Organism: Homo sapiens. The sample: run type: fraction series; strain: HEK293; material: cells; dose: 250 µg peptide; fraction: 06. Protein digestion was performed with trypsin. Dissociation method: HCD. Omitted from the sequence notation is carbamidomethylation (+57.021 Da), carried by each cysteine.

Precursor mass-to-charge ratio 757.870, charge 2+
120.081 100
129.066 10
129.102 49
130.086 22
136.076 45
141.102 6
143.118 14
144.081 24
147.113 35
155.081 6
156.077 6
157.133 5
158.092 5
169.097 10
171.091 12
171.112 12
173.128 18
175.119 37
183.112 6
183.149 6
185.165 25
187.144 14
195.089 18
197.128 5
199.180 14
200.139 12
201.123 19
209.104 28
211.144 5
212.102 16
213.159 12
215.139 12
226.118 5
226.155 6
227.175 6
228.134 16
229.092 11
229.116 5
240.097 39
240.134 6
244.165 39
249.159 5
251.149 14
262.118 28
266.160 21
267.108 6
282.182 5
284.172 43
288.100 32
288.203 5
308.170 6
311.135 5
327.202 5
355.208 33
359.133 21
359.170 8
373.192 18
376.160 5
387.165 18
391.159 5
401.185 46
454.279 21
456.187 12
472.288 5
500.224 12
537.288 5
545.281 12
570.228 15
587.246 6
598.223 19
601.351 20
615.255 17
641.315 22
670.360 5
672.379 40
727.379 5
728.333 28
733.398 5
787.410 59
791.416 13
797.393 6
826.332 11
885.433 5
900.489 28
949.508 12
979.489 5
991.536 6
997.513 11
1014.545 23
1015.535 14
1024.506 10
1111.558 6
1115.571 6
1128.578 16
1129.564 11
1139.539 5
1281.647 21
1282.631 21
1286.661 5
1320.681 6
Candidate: [Gln->pyro-Glu]-QQFNNLDAFVAHK
How sure: 99%
Monoisotopic mass: 1513.7314 Da
Cleavages seen: 11 of 12
Order not fixed by the main ion series: Q1-Q2
Ions assigned:
- 147.113: y1
- 284.172: y2
- 355.208: y3
- 454.279: y4
- 601.351: y5
- 672.379: y6
- 787.410: y7
- 900.489: y8
- 1014.545: y9
- 1128.578: y10
- 240.097: b2
- 387.165: b3
- 615.255: b5
- 728.333: b6
- 129.102: y1-H2O
- 130.086: y1-NH3
- 266.160: y2-H2O
- 997.513: y9-NH3
- 1111.558: y10-NH3
- 598.223: b5-NH3
- 826.332: b7-NH3
- 212.102: a2
- 359.170: a3
- 308.170: internal VAH
- 376.160: internal FNN
- 120.081: imm F